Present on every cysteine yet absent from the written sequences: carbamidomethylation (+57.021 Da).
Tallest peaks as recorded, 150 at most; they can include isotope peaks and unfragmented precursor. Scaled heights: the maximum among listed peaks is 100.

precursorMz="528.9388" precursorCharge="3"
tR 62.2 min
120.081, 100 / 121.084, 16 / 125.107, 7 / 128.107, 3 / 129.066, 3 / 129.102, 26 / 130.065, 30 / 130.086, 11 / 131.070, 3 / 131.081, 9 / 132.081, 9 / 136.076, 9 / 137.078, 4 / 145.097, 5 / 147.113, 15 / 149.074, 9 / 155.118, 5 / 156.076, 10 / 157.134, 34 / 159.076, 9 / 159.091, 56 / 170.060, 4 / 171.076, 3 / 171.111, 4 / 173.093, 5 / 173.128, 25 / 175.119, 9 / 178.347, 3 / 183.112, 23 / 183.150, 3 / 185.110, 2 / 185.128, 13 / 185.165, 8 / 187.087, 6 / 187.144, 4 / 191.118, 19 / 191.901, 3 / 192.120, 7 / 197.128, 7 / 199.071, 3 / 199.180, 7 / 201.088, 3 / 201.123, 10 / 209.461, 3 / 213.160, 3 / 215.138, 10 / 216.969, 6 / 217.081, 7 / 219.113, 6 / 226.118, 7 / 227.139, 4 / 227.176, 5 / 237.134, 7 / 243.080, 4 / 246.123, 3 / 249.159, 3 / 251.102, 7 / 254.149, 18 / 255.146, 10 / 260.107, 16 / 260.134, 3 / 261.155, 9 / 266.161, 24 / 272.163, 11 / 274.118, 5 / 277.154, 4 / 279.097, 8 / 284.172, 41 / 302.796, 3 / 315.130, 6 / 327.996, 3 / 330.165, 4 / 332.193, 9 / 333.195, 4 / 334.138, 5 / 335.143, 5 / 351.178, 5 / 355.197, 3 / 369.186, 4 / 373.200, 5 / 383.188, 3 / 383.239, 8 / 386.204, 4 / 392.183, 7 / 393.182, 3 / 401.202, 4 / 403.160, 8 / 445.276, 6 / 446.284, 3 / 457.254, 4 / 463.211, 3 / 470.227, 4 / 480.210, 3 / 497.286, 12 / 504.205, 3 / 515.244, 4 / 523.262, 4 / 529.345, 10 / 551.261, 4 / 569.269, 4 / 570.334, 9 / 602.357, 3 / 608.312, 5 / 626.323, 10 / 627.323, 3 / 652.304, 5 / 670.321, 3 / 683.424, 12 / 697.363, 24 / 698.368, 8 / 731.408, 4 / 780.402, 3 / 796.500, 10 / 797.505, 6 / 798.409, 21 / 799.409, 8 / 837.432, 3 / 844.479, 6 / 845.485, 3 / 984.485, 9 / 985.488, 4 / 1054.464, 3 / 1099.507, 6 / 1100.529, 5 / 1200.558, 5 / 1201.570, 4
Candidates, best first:
1. LSAITDWTAENVHK 0.99
Modified residues: none
Intensity explained: 38%
Protein: Glutamate--tRNA ligase (gltX, B4EZQ7)
Location: 396-409
Taxon: Proteus mirabilis
Precursor neutral mass: 1583.795 Da
Residues the ladder does not order: L1-S2
Matched peaks: 147.11 y1, 284.17 y2, 383.24 y3, 497.29 y4, 626.32 y5, 697.36 y6, 798.41 y7, 984.49 y8, 1099.51 y9, 1200.56 y10, 201.12 b2, 272.16 b3, 129.10 y1-H2O, 130.09 y1-NH3, 266.16 y2-H2O, 608.31 y5-H2O, 780.40 y7-H2O, 183.11 b2-H2O, 254.15 b3-H2O, 173.13 a2, 523.26 precursor-NH3+++, 315.13 int AEN, 330.17 int ITD, 351.18 int NVH, 401.20 int AITD, 403.16 int TDW, 504.21 int TDWT, 159.09 imm W, 627.32 y5 isotope, 698.37 y6 isotope, 799.41 y7 isotope, 985.49 y8 isotope, 1201.57 y10 isotope
Likely co-fragmented peptide: MQILLANPR, 2+, precursor 528.31. Ions: 175.12 y1, 260.11 b2, 457.25 y4, 570.33 y5, 683.42 y6, 796.50 y7

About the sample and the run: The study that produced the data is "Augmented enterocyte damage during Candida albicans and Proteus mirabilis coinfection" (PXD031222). Species listed for the study: Candida albicans and Proteus mirabilis HI4320. The sample: strain: HI4320; medium: KBM cell culture medium; treatment: none (unconditioned medium); time: 5 h. Proteins were proteolysed with trypsin. Measured on Q Exactive HF.